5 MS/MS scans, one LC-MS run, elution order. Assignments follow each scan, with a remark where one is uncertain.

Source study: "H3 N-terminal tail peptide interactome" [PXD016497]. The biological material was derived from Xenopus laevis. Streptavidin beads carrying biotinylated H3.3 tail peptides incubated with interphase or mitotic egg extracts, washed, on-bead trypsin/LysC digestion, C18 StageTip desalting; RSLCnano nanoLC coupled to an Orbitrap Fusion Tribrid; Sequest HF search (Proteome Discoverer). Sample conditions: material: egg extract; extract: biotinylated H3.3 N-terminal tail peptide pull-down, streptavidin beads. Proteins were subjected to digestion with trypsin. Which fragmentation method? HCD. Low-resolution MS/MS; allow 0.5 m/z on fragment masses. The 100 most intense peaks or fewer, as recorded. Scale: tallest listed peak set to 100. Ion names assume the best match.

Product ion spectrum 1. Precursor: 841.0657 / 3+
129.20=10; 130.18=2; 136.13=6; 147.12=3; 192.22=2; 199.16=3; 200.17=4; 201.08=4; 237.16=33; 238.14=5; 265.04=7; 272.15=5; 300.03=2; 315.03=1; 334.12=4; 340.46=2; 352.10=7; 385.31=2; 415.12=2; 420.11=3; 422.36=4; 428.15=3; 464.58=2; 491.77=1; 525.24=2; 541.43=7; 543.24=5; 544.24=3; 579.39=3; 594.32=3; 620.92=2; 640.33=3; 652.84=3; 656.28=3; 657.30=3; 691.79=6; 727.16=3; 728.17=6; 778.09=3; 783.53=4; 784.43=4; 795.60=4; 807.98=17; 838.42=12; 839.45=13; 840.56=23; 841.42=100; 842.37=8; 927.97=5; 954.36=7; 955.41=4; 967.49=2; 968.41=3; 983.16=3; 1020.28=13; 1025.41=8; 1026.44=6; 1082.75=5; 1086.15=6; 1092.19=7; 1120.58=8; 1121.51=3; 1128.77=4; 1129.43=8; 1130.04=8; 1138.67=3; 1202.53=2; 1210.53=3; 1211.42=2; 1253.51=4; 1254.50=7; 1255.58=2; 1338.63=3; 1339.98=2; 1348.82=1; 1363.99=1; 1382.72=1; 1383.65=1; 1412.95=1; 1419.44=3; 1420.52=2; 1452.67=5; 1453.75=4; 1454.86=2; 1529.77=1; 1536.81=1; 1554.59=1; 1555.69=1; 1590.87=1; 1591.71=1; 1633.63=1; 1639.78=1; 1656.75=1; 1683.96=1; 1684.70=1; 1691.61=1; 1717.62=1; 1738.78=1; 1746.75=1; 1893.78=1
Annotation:
272.15	y2 +PR
385.31	y3 +I
640.33	y6 +VGV
838.42	y8 +PT
967.49	y9 +E
1338.63	y12 +QEN
1452.67	y13 +N
727.16	y13++
795.60	y14++ +H
1020.28	y19++
1129.43	y21++ +SM
265.04	b2 +TY
352.10	b3 +S
656.28	b12++
1554.59	b14 +EN
778.09	b14++
334.12	b3-H2O
237.16	a2
136.13	imm Y
1453.75	y13 13C
1555.69	b14 13C
Call: TYSMGGAYTHNQENEPTVGVIPR
Reliability: confident
Matched intensity: 25% | Bond coverage: 12 of 22 | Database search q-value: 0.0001 | Observed mass: 2520.175 Da

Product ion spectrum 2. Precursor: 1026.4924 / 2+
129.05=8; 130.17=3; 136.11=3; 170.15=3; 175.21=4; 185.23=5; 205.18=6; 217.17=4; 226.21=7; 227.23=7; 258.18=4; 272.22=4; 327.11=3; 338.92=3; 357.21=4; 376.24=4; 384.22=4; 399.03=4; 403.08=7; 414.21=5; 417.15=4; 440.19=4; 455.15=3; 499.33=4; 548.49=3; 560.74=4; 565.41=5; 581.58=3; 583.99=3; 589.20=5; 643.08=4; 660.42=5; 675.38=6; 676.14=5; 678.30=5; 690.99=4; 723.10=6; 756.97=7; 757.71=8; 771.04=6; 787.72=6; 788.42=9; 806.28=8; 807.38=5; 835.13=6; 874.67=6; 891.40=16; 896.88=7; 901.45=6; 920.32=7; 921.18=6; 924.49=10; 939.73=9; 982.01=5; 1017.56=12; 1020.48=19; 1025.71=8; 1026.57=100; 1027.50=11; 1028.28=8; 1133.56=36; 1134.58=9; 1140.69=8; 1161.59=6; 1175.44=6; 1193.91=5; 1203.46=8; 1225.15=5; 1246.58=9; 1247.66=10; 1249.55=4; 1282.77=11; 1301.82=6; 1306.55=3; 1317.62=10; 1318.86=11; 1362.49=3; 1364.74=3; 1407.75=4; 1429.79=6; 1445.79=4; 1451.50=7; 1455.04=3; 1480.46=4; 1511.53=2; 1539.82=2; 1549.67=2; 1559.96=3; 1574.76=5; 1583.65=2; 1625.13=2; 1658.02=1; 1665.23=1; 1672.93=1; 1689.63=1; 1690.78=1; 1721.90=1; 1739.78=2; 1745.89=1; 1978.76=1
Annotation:
675.38	y6
788.42	y7 +L
891.40	y8 +C
1020.48	y9 +E
1133.56	y10 +I
1246.58	y11 +I
1317.62	y12 +A
1445.79	y13 +Q
1574.76	y14 +E
924.49	y17++ +GTD
205.18	b2 +GF
806.28	b8
1161.59	b11 +IIE
129.05	y1-H2O
589.20	b6-H2O
901.45	b9-H2O
1017.56	precursor-H2O++
807.38	b8 13C
1134.58	y10 13C
Call: GFGTDEQAIIECLGNRSNK
Reliability: confident
Matched intensity: 29% | Bond coverage: 10 of 18 | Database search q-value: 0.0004 | Species: Xenopus laevis | Observed mass: 2050.970 Da

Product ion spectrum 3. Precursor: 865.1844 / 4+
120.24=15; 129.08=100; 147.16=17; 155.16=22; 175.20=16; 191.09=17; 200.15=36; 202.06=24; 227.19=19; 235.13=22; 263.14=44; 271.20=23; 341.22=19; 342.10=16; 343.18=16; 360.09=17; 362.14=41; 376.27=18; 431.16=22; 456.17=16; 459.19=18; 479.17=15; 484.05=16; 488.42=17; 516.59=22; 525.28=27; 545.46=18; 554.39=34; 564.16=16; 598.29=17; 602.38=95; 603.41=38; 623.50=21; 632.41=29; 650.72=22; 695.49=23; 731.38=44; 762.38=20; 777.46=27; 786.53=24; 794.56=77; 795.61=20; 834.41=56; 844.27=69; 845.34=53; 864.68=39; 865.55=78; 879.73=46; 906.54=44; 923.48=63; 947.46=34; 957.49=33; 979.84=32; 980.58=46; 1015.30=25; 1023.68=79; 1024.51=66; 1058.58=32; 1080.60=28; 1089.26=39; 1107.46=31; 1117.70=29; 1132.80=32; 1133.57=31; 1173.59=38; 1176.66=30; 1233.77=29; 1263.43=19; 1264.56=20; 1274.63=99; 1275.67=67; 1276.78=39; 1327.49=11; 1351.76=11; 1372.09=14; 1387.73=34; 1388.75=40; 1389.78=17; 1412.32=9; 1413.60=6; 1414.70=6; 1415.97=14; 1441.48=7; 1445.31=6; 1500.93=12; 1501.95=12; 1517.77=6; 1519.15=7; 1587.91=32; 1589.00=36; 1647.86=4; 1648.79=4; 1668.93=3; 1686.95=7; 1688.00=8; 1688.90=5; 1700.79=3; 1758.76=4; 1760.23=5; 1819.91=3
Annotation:
147.16	y1 +K
376.27	y3 +KT
602.38	y5 +PE
731.38	y6 +E
957.49	y8 +II
479.17	y8++
1058.58	y9 +T
1173.59	y10 +D
1274.63	y11 +T
1387.73	y12 +I
1500.93	y13 +L
1587.91	y14 +S
794.56	y14++
1686.95	y15 +V
923.48	y17++ +SA
1023.68	y19++ +SN
1089.26	y20++ +M
1132.80	y21++ +S
200.15	b2 +KA
762.38	b8
906.54	b10 +GS
1107.46	b13 +SGG
554.39	b13++
1700.79	b19
129.08	y1-H2O
1668.93	y15-H2O
1264.56	b15-NH3
844.27	y7 or y15++
979.84	b22++ or y18++
603.41	y5 13C
1275.67	y11 13C
1501.95	y13 13C
1589.00	y14 13C
1688.00	y15 13C
Call: KAPGFGGFGSSGGSSMSNSAVSLITDTIIEPEKTK
Reliability: confident
Matched intensity: 47% | Bond coverage: 21 of 34 | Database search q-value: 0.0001 | Observed mass: 3456.708 Da

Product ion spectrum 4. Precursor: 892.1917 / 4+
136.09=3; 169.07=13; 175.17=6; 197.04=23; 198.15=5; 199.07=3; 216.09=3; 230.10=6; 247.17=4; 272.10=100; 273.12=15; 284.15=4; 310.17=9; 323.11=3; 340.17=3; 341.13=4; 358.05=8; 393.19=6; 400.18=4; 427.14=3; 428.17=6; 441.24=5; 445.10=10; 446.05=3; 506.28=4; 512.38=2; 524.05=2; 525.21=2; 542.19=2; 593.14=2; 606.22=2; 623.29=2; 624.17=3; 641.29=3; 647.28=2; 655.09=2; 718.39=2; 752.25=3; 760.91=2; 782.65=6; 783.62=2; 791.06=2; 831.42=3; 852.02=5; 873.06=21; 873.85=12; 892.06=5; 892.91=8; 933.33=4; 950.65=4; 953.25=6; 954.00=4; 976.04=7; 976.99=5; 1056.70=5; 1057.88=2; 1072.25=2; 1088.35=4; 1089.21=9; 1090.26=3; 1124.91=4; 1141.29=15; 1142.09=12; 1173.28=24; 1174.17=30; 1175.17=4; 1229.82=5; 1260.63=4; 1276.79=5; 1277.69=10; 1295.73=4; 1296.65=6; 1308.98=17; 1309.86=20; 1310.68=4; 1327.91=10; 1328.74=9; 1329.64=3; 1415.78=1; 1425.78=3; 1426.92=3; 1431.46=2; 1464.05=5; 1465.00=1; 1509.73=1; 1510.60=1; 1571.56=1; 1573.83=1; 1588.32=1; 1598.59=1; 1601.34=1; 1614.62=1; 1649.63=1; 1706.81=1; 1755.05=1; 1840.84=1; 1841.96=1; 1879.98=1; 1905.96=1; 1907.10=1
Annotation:
175.17	y1 +R
272.10	y2 +P
647.28	y5 +PYD
718.39	y6 +A
791.06	y13++
1088.35	y18++
1308.98	y22++
873.06	y22+++
230.10	b2 +DN
358.05	b3 +Q
445.10	b4 +S
542.19	b5 +P
641.29	b6 +V
1309.86	b23++
340.17	b3-H2O
341.13	b3-NH3
427.14	b4-H2O
428.17	b4-NH3
525.21	b5-NH3
624.17	b6-NH3
136.09	imm Y
446.05	b4 13C
Call: DNQSPVPVIPPMDPVDRQIEFM[Oxidation]PTKAPYDPR
Reliability: leaning
Alternatives: DNQSPVPVIPPM[Oxidation]DPVDRQIEFMPTKAPYDPR [doubtful]
Same sequence; the site is what is uncertain.
Species: Xenopus laevis | Observed mass: 3564.738 Da

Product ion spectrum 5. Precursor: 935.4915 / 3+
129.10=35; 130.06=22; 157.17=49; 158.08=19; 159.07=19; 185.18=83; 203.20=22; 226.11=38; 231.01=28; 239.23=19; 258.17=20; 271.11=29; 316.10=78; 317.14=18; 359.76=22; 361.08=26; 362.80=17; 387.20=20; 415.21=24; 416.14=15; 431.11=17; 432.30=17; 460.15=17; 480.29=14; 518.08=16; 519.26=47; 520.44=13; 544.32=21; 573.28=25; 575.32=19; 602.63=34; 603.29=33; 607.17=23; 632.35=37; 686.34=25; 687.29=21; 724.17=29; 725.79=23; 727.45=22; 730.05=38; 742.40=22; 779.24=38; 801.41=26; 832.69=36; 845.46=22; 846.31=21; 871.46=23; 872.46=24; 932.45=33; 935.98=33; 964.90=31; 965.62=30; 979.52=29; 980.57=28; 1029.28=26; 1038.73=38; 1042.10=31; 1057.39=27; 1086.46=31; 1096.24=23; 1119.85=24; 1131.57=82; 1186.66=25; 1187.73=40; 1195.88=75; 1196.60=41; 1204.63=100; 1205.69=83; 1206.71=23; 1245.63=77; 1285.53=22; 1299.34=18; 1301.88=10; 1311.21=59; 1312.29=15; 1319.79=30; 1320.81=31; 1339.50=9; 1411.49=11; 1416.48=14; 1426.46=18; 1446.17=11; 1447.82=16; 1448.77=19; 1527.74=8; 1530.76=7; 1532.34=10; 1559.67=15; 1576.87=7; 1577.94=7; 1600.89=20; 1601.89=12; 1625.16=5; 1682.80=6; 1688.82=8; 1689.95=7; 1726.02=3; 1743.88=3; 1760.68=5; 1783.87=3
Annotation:
361.08	y3 +TIK
519.26	y5 +SA
632.35	y6 +I
979.52	y9 +FSL
1204.63	y11 +PQ
1319.79	y12 +D
1447.82	y13 +K
1688.82	y15 +LQ
845.46	y15++
1131.57	y19++
1195.88	y20++ +E
1245.63	y21++ +V
185.18	b2 +AL
316.10	b3 +M
415.21	b4 +V
544.32	b5 +E
129.10	y1-H2O
727.45	y7-H2O
1339.50	b11-H2O
1320.81	b23-H2O++
157.17	a2
387.20	a4
1186.66	y11-H2O or y20-H2O++
159.07	imm W
520.44	y5 13C
1205.69	y11 13C
1689.95	y15 13C
Call: ALMVEWEQELQKDPQFSLISATIK
Reliability: confident
Matched intensity: 40% | Bond coverage: 12 of 23 | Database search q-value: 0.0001 | Observed mass: 2803.453 Da